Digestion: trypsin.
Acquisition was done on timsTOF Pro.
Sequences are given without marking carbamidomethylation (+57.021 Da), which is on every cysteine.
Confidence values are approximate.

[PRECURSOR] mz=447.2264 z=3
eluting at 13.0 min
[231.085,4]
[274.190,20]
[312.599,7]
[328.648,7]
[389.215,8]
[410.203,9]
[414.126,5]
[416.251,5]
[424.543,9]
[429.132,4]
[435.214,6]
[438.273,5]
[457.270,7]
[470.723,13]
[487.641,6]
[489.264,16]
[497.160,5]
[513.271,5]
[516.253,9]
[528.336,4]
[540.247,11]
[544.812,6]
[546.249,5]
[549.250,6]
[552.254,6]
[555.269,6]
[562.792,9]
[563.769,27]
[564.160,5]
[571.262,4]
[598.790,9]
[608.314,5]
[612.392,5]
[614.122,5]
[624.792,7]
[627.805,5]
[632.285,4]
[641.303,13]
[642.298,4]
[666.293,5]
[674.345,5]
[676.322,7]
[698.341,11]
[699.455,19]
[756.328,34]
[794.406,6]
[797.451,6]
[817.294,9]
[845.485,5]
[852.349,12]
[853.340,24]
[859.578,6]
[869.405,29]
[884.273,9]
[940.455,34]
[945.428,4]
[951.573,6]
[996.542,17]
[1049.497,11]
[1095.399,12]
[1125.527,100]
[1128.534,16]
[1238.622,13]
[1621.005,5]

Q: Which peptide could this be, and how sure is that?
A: TLGQALDHDDVR - 0.99

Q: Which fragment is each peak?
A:
- y(2), 274.190
- y(3), 389.215
- b(8)-NH3++, 410.203
- y(7)++, 435.214
- y(8)++, 470.723
- y(5), 641.303
- y(6), 756.328
- y(7), 869.405
- y(8), 940.455
- y(10), 1125.527
- y(11), 1238.622

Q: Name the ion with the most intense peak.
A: Identity of m/z 1125.527: y(10) - the last 10 residues (GQALDHDDVR), charge 1+.

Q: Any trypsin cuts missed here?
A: None.

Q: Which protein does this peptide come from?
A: EF-hand domain-containing protein (L917_07749, W2LA35), residues 759 to 770; number of other genes with the same peptide: 5.